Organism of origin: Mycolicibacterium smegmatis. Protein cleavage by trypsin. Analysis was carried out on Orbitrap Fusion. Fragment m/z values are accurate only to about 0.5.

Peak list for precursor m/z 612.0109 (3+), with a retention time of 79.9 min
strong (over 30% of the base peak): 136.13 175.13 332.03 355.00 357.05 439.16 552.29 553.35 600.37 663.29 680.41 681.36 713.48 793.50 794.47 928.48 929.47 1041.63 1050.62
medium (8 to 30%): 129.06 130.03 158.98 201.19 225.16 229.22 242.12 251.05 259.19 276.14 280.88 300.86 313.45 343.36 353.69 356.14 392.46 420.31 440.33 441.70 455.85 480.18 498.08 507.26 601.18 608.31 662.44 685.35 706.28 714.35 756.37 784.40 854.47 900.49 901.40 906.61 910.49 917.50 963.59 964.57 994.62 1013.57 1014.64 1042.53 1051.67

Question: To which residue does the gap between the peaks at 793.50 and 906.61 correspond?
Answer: Gap: 113.11 | Match: leucine or isoleucine (L/I) | Residue mass: 113.08

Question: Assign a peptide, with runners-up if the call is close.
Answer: TDRVQLASGILQLYTR, 99%

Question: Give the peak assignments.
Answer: imm(Y) (136.13) | y1 (175.13) | y2-17 (259.19) | y2 (276.14) | b5(2+) (300.86) | y3 (439.16) | b9-18(2+) (455.85) | y4 (552.29) | b5 (600.37) | b5 iso1 (601.18) | y5-18 (662.44) | y5 (680.41) | y5 iso1 (681.36) | b6 (713.48) | b6 iso1 (714.35) | b7 (784.40) | y6 (793.50) | y6 iso1 (794.47) | y7 (906.61) | b9-18 (910.49) | b9 (928.48) | b9 iso1 (929.47) | y8 (963.59) | y8 iso1 (964.57) | b10 (1041.63) | b10 iso1 (1042.53) | y9 (1050.62) | y9 iso1 (1051.67)